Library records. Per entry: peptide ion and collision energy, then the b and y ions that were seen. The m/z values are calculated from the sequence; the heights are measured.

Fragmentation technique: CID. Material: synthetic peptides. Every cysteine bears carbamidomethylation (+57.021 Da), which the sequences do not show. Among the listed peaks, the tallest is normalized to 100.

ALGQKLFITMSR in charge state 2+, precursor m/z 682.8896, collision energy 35
242.150;4% (b3)
262.151;5% (y2)
370.208;11% (b4)
393.191;8% (y3)
434.241;1% (y7 2+)
436.274;1% (b8 2+)
486.797;2% (b9 2+)
494.239;39% (y4)
498.289;16% (y8 2+)
498.303;16% (b5)
552.318;4% (b10 2+)
562.318;4% (y9 2+)
590.829;59% (y10 2+)
607.323;36% (y5)
611.388;32% (b6)
647.371;17% (y11 2+)
754.392;100% (y6)
758.456;12% (b7)
867.476;99% (y7)
871.540;17% (b8)
972.588;6% (b9)
995.571;38% (y8)
1103.628;3% (b10)
1123.629;2% (y9)
1180.651;12% (y10)
1190.660;5% (b11)

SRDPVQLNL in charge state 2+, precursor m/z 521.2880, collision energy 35
244.140;6% (b2)
246.145;25% (y2)
278.148;1% (b5 2+)
342.177;7% (b6 2+)
359.167;28% (b3)
359.229;28% (y3)
398.719;21% (b7 2+)
455.741;100% (b8 2+)
456.220;84% (b4)
477.772;1% (y8 2+)
487.287;20% (y4)
555.289;32% (b5)
586.356;1% (y5)
683.347;57% (b6)
683.409;57% (y6)
796.431;56% (b7)
798.436;11% (y7)
910.474;8% (b8)

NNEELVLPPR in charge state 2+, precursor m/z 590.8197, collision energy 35
175.119;2% (y1)
229.093;2% (b2)
272.172;5% (y2)
291.192;1% (y5 2+)
358.136;2% (b3)
369.224;100% (y3)
482.309;24% (y4)
487.178;3% (b4)
533.798;8% (y9 2+)
581.377;40% (y5)
600.262;2% (b5)
694.461;4% (y6)
699.331;17% (b6)
812.415;60% (b7)
823.504;5% (y7)
909.468;2% (b8)
952.546;3% (y8)
1006.520;1% (b9)
1066.589;1% (y9)

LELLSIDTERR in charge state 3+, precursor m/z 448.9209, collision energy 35
166.114;1% (y2 2+)
175.119;1% (y1)
243.134;14% (b2)
281.159;1% (y4 2+)
331.220;1% (y2)
338.672;1% (y5 2+)
356.218;3% (b3)
395.214;1% (y6 2+)
438.730;9% (y7 2+)
460.263;1% (y3)
469.302;1% (b4)
495.272;17% (y8 2+)
551.814;100% (y9 2+)
556.334;1% (b5)
561.310;1% (y4)
585.822;1% (b10 2+)
616.336;13% (y10 2+)
669.418;1% (b6)
676.337;1% (y5)
784.445;1% (b7)
789.421;1% (y6)
1014.535;1% (b9)

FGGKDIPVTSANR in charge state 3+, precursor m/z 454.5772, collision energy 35
145.085;1% (y2 2+)
175.119;1% (y1)
205.097;2% (b2)
224.119;4% (y4 2+)
253.124;1% (b5 2+)
262.119;1% (b3)
274.643;40% (y5 2+)
289.162;9% (y2)
309.666;1% (b6 2+)
324.177;1% (y6 2+)
358.192;74% (b7 2+)
360.199;26% (y3)
372.704;19% (y7 2+)
390.214;1% (b4)
407.727;88% (b8 2+)
429.246;3% (y8 2+)
447.231;41% (y4)
458.250;1% (b9 2+)
501.766;8% (b10 2+)
505.241;2% (b5)
537.285;3% (b11 2+)
548.279;100% (y5)
579.317;5% (y11 2+)
594.306;1% (b12 2+)
607.828;7% (y12 2+)
618.325;19% (b6)
647.347;9% (y6)
715.377;1% (b7)
744.400;1% (y7)
814.446;26% (b8)
857.484;1% (y8)
915.493;2% (b9)

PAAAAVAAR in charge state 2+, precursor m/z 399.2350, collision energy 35
169.097;42% (b2)
175.119;13% (y1)
240.134;34% (b3)
244.153;1% (y5 2+)
246.156;6% (y2)
311.171;33% (b4)
315.190;1% (y7 2+)
317.193;21% (y3)
350.709;4% (y8 2+)
382.208;32% (b5)
416.262;39% (y4)
481.277;14% (b6)
487.299;57% (y5)
552.314;4% (b7)
558.336;37% (y6)
623.351;2% (b8)
629.373;100% (y7)
700.410;23% (y8)

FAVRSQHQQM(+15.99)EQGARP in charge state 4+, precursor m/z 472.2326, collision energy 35
172.108;1% (y3 2+)
200.619;2% (y4 2+)
219.113;6% (b2)
264.648;4% (y5 2+)
272.172;3% (y2)
276.149;1% (b7 3+)
281.161;1% (b5 2+)
318.181;1% (b3)
318.835;1% (b8 3+)
329.169;1% (y6 2+)
343.209;9% (y3)
345.190;1% (b6 2+)
361.521;4% (b9 3+)
400.230;95% (y4)
410.533;28% (b10 3+)
413.720;6% (b7 2+)
453.547;94% (b11 3+)
466.716;3% (y8 2+)
477.749;2% (b8 2+)
496.233;100% (b12 3+)
515.241;15% (b13 3+)
523.583;3% (y13 3+)
528.289;21% (y5)
530.746;3% (y9 2+)
538.920;2% (b14 3+)
541.778;19% (b9 2+)
556.606;24% (y14 3+)
561.314;8% (b5)
580.285;9% (y15 3+)
590.953;7% (b15 3+)
599.275;2% (y10 2+)
615.296;37% (b10 2+)
657.331;4% (y6)
663.304;1% (y11 2+)
679.817;49% (b11 2+)
689.373;6% (b6)
743.846;3% (b12 2+)
772.357;2% (b13 2+)
784.871;1% (y13 2+)
804.367;1% (y7)
826.432;1% (b7)
834.405;1% (y14 2+)
885.926;1% (b15 2+)
932.425;1% (y8)
954.490;1% (b8)

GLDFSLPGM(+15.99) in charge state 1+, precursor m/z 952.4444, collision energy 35
286.140;1% (b3)
320.127;100% (y3)
433.208;11% (b4)
433.212;11% (y4)
520.240;9% (b5)
520.244;9% (y5)
633.324;59% (b6)
667.312;3% (y6)
730.377;3% (b7)
782.339;3% (y7)
787.398;7% (b8)

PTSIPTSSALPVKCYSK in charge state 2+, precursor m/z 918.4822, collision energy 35
286.140;2% (b3)
397.208;2% (y3)
399.224;9% (b4)
496.277;1% (b5)
533.292;1% (y9 2+)
557.239;13% (y4)
597.324;1% (b6)
620.324;1% (y11 2+)
684.356;2% (b7)
685.334;8% (y5)
719.374;43% (y13 2+)
720.382;3% (b14 2+)
771.388;1% (b8)
775.916;5% (y14 2+)
784.402;2% (y6)
801.913;1% (b15 2+)
819.432;15% (y15 2+)
842.425;3% (b9)
881.455;55% (y7)
955.509;7% (b10)
994.539;12% (y8)
1052.562;1% (b11)
1065.576;7% (y9)
1151.631;3% (b12)
1152.608;12% (y10)
1239.640;6% (y11)
1279.726;4% (b13)
1340.688;4% (y12)
1437.741;100% (y13)
1439.756;6% (b14)
1550.825;1% (y14)
1602.820;3% (b15)
1689.852;1% (b16)
1738.904;1% (y16)

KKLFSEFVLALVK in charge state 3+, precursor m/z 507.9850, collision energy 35
147.113;1% (y1)
246.181;5% (y2)
257.197;1% (b2)
259.178;1% (b4 2+)
272.197;5% (y5 2+)
302.694;1% (b5 2+)
321.731;9% (y6 2+)
359.265;13% (y3)
367.216;12% (b6 2+)
370.281;2% (b3)
395.265;13% (y7 2+)
430.302;41% (y4)
440.750;15% (b7 2+)
459.787;3% (y8 2+)
490.284;29% (b8 2+)
503.303;1% (y9 2+)
517.350;5% (b4)
543.386;100% (y5)
546.826;16% (b9 2+)
576.837;1% (y10 2+)
582.345;8% (b10 2+)
604.382;5% (b5)
633.379;1% (y11 2+)
638.887;7% (b11 2+)
642.455;55% (y6)
688.421;14% (b12 2+)
697.426;15% (y12 2+)
733.424;14% (b6)
789.523;33% (y7)
880.493;6% (b7)
918.566;2% (y8)
979.561;3% (b8)
1005.598;1% (y9)
1092.645;1% (b9)
1152.666;1% (y10)
1163.682;1% (b10)
1265.750;1% (y11)
1276.766;1% (b11)

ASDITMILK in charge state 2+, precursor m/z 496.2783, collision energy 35
147.113;3% (y1)
159.076;9% (b2)
260.197;8% (y2)
274.103;19% (b3)
303.188;1% (y5 2+)
373.281;6% (y3)
387.187;23% (b4)
417.244;5% (y7 2+)
460.760;11% (y8 2+)
488.235;29% (b5)
504.321;13% (y4)
605.369;100% (y5)
619.276;4% (b6)
718.453;49% (y6)
732.360;8% (b7)
833.480;80% (y7)
845.444;12% (b8)
920.512;8% (y8)